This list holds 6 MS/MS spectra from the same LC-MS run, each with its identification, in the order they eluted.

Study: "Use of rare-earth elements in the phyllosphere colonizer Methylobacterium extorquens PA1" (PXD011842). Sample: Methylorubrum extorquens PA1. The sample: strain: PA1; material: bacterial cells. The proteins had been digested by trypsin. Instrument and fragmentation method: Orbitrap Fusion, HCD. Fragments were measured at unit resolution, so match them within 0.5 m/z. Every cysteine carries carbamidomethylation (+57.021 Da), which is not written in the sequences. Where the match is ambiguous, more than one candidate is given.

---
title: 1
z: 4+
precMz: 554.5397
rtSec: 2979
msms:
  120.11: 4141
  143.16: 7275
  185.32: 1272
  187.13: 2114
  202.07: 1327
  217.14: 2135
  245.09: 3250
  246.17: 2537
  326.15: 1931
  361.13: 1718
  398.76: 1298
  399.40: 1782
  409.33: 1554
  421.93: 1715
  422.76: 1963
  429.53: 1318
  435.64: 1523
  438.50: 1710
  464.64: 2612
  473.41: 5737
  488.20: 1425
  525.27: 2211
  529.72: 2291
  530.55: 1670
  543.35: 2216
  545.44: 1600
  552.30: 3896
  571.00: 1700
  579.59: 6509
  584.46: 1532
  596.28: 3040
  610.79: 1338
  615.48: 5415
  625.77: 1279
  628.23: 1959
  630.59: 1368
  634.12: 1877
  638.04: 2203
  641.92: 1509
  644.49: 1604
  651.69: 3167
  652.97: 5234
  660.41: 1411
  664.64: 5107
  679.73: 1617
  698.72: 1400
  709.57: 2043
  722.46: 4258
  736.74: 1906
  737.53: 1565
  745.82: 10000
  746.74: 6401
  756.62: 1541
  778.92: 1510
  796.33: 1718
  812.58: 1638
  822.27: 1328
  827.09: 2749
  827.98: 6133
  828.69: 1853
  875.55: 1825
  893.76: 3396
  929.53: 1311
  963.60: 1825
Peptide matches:
1. AAFGSEPIDVAVLPHDQHRR: 0.90
Mods: none
Calculated mass: 2214.1294 Da
Precursor error: +0.1 ppm
Observed mass: 2214.130 Da
Order taken from the database: G4-E6, I8-D9, V10-V12, P14-D16, Q17-R20
Peak labels:
* 596.28 = y4
* 473.41 = y7^2
* 664.64 = y11^2
* 778.92 = y13^2
* 827.09 = y14^2
* 963.60 = y17^2
* 143.16 = b2
* 660.41 = b7
* 579.59 = b12^2
* 529.72 = b11^2 or y8^2
* 120.11 = Imm-F

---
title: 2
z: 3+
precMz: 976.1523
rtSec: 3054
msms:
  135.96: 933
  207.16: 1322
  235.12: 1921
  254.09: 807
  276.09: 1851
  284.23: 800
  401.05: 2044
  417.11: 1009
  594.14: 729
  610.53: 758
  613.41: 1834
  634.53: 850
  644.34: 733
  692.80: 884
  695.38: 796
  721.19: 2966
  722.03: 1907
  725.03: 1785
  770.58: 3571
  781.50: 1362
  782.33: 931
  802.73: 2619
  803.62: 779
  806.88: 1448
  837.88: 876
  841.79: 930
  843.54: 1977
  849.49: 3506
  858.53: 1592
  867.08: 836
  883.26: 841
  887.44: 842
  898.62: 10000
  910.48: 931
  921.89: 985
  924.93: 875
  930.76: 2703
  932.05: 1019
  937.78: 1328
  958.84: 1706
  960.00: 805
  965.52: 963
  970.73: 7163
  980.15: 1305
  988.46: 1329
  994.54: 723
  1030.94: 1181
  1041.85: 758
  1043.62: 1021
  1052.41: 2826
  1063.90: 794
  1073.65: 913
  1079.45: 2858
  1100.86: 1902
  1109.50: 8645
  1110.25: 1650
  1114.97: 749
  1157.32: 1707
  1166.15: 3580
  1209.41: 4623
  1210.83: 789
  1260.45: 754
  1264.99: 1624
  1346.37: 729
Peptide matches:
1. AYFQSINQDQKYNTRPSDGLPTGAVR: 0.90
Mods: none
Calculated mass: 2925.4369 Da
Precursor error: -0.6 ppm
Species: Methylorubrum extorquens
Observed mass: 2925.435 Da
Order taken from the database: A1-Y2, S5-I6, N7-Q8, Q10-K11, N13-T14, R15-D18, G19-R26
Peak labels:
* 770.58 = y8
* 613.41 = y12^2
* 721.19 = y14^2
* 802.73 = y15^2
* 930.76 = y17^2
* 988.46 = y18^2
* 1109.50 = y20^2
* 1209.41 = y22^2
* 849.49 = y23^3
* 235.12 = b2
* 1079.45 = b18^2
* 695.38 = y7-H2O
* 207.16 = a2
* 1052.41 = y19^2 or y11-NH3
* 135.96 = Imm-Y

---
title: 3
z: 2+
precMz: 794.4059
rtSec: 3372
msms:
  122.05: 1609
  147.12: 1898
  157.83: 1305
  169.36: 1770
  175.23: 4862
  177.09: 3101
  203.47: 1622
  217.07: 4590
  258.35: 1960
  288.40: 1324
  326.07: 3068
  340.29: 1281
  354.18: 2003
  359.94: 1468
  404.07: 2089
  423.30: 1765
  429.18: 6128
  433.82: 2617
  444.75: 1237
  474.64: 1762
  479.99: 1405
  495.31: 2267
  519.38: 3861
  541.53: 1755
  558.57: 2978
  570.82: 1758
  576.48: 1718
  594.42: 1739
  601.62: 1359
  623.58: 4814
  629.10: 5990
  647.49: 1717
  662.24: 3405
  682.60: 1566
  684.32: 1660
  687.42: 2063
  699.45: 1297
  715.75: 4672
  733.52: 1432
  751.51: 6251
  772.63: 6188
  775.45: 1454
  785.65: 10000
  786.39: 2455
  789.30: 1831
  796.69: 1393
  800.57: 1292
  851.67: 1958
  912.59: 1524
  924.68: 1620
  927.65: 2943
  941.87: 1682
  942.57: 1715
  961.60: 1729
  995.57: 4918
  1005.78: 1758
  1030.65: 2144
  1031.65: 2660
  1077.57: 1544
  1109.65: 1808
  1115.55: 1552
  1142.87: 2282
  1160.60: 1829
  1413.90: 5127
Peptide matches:
1. (pyro)-QGYPFAQVRPTGQR: 0.99
Mods: cyclisation to pyroglutamate on the N-terminus
Calculated mass: 1586.7954 Da
Precursor error: +1.2 ppm
Species: Methylorubrum extorquens
Observed mass: 1586.797 Da
Order taken from the database: Q1-G2, V8-R9, P10-Q13
Peak labels:
* 175.23 = y1
* 558.57 = y5
* 941.87 = y8
* 629.10 = y11^2
* 169.36 = b2
* 429.18 = b4
* 576.48 = b5
* 647.49 = b6
* 775.45 = b7
* 1030.65 = b9
* 1413.90 = b13
* 924.68 = y8-NH3
* 1109.65 = b10-H2O
* 785.65 = prec-H2O^2

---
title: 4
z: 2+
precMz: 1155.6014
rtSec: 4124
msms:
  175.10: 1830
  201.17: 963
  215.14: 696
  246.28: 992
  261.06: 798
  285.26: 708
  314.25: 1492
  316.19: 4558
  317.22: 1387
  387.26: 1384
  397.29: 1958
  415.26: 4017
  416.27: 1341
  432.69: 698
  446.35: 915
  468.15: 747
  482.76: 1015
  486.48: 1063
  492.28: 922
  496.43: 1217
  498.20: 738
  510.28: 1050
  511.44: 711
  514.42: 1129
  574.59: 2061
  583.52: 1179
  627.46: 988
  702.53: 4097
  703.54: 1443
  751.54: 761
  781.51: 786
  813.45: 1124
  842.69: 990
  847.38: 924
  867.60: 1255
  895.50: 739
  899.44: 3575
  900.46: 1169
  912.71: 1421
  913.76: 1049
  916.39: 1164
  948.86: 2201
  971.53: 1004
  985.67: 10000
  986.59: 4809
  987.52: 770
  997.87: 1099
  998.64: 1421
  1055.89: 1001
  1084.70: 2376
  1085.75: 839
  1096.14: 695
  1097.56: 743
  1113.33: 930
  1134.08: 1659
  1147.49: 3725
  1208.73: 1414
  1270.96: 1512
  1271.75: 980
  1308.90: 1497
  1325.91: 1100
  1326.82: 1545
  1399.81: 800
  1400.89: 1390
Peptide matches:
1. TVDVVLGNLEDAVPADQKEAAR: 0.99
Mods: none
Calculated mass: 2309.1863 Da
Precursor error: +0.8 ppm
Observed mass: 2309.188 Da
Order taken from the database: T1-V2, G7-L9, D11-A12, P14-D16, E19-A20
Peak labels:
* 175.10 = y1
* 246.28 = y2
* 446.35 = y4
* 574.59 = y5
* 702.53 = y6
* 985.67 = y9
* 1084.70 = y10
* 1270.96 = y12
* 1399.81 = y13
* 842.69 = y16^2
* 899.44 = y17^2
* 948.86 = y18^2
* 1055.89 = y20^2
* 201.17 = b2
* 316.19 = b3
* 415.26 = b4
* 514.42 = b5
* 627.46 = b6
* 1325.91 = b13
* 1096.14 = y21-H2O^2
* 397.29 = b4-H2O
* 496.43 = b5-H2O
* 781.51 = b8-NH3
* 1208.73 = b12-H2O
* 1308.90 = b13-NH3
* 387.26 = a4
* 486.48 = a5
* 416.27 = b4 M+1
* 703.54 = y6 M+1
* 986.59 = y9 M+1
* 1085.75 = y10 M+1

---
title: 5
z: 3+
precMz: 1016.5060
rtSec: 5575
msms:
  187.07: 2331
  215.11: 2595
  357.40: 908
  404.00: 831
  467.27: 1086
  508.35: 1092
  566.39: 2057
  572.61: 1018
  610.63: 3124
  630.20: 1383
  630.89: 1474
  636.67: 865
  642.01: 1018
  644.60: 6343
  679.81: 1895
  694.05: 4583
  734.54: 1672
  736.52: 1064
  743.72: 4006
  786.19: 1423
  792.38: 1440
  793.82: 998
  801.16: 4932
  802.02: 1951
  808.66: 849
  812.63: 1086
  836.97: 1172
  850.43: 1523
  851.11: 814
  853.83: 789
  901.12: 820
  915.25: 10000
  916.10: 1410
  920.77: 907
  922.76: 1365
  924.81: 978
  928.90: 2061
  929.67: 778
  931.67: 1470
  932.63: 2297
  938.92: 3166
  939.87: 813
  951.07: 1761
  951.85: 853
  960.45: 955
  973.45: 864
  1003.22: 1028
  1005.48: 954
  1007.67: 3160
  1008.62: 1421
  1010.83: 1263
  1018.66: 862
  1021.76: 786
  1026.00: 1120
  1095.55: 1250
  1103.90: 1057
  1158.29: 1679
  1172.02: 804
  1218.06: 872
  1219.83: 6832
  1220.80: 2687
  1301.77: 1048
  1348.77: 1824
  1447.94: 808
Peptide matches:
1. TLYDKIWDDHVVDVEPDGSALLYIDR: 0.99
Mods: none
Calculated mass: 3046.4924 Da
Precursor error: +1.2 ppm
Species: Methylorubrum extorquens
Observed mass: 3046.496 Da
Order taken from the database: T1-L2, Y3-I6, D8-H10, P16-D17, G18-L22, Y23-R26
Peak labels:
* 566.39 = y4
* 1007.67 = y9
* 1219.83 = y11
* 1348.77 = y12
* 1447.94 = y13
* 215.11 = b2
* 734.54 = b6
* 920.77 = b7
* 644.60 = b10^2
* 694.05 = b11^2
* 743.72 = b12^2
* 801.16 = b13^2
* 850.43 = b14^2
* 915.25 = b15^2
* 932.63 = y8-H2O
* 1018.66 = b8-NH3
* 610.63 = b15^3 or y11^2
* 1010.83 = prec-H2O^3
* 1008.62 = y9 M+1
* 1220.80 = y11 M+1

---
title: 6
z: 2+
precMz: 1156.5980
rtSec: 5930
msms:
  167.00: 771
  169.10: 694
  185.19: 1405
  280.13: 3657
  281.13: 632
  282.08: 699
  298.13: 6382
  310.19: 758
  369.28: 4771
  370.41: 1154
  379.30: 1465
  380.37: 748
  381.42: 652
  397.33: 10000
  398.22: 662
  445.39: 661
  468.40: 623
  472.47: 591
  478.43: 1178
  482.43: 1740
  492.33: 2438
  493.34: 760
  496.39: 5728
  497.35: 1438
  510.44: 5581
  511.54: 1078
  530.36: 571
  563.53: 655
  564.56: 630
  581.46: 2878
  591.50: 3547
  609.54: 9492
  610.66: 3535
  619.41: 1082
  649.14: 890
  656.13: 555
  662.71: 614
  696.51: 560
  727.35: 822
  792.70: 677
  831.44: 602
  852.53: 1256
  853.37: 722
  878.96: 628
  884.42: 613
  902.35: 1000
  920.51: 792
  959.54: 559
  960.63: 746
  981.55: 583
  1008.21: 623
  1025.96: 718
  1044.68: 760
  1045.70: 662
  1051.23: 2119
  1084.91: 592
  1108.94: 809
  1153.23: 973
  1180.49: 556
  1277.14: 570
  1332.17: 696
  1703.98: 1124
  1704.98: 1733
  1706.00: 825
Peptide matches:
1. VLPSLVPTFAMPVEPEATEER: 0.90
Mods: none
Calculated mass: 2311.1770 Da
Precursor error: +1.9 ppm
Species: Methylorubrum extorquens
Observed mass: 2311.181 Da
Order taken from the database: V1-P3, P7-A10, M11-V13, P15-R21
Peak labels:
* 831.44 = y7
* 960.63 = y8
* 1703.98 = y15
* 852.53 = y15^2
* 902.35 = y16^2
* 310.19 = b3
* 397.33 = b4
* 510.44 = b5
* 609.54 = b6
* 1025.96 = b10
* 379.30 = b4-H2O
* 492.33 = b5-H2O
* 591.50 = b6-H2O
* 185.19 = a2
* 369.28 = a4
* 482.43 = a5
* 581.46 = a6
* 398.22 = b4 M+1
* 493.34 = b5-H2O M+1
* 511.54 = b5 M+1
* 610.66 = b6 M+1